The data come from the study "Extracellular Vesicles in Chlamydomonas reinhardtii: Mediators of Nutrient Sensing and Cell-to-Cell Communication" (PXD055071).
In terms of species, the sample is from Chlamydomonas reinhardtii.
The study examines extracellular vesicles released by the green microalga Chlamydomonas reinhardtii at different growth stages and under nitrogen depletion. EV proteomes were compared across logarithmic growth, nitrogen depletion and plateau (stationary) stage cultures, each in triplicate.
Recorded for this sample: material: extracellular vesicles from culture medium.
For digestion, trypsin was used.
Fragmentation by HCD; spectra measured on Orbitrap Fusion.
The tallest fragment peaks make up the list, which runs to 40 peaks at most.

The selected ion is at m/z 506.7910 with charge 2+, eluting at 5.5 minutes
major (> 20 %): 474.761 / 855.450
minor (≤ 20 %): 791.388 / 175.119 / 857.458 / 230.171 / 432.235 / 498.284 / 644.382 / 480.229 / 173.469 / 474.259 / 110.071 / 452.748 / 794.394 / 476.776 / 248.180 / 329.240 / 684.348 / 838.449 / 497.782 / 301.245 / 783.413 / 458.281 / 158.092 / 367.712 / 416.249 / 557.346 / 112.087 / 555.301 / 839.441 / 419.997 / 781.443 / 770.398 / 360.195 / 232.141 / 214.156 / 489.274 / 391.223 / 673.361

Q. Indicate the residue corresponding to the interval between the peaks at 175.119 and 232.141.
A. For a gap of 57.022, the match is glycine (G), with residue mass 57.021.

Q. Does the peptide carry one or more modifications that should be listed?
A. Yes: a TMT 6/10/11-plex tag on the N-terminus.

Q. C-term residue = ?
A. Arginine, symbol R.

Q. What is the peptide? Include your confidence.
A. (tmt)-VEVSHGR (confident, 99%)

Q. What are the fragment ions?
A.
| m/z | ion |
|---|---|
| 175.119 | y1 |
| 232.141 | y2 |
| 555.301 | y5 |
| 684.348 | y6 |
| 329.240 | b1 |
| 458.281 | b2 |
| 557.346 | b3 |
| 644.382 | b4 |
| 781.443 | b5 |
| 391.223 | b5(2+) |
| 838.449 | b6 |
| 158.092 | y1-NH3 |
| 301.245 | a1 |
| 497.782 | precursor-H2O(2+) |
| 498.284 | precursor-NH3(2+) |
| 110.071 | H immonium |
| 112.087 | R-NH3 immonium |
| 230.171 | tag ion |